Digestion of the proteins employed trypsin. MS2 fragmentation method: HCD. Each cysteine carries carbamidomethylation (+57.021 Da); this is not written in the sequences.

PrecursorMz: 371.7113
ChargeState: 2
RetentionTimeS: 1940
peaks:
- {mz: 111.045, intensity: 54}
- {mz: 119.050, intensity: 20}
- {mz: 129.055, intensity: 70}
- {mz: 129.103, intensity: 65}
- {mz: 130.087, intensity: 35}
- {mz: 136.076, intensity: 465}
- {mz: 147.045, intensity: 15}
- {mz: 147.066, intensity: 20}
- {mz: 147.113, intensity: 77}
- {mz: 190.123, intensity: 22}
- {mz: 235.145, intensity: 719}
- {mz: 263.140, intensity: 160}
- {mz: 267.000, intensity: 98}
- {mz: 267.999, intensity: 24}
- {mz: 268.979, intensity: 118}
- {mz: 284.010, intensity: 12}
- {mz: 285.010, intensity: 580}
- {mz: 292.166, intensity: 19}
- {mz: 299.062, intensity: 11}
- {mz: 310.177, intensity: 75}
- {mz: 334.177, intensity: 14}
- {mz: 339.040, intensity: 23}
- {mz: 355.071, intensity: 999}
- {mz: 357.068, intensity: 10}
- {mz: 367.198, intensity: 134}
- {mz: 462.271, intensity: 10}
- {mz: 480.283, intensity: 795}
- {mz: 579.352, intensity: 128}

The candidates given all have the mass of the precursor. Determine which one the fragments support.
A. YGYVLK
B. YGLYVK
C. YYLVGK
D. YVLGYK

YVLGYK, choice D.

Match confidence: secure, 99%
Peak identities: 480.283: y4, 235.145: a2, 136.076: Imm-Y, 263.140: b2, 367.198: y3, 579.352: y5, 147.113: y1, 310.177: y2, 129.103: y1-H2O, 130.087: y1-NH3, 292.166: y2-H2O, 334.177: int(LGY), 462.271: y4-H2O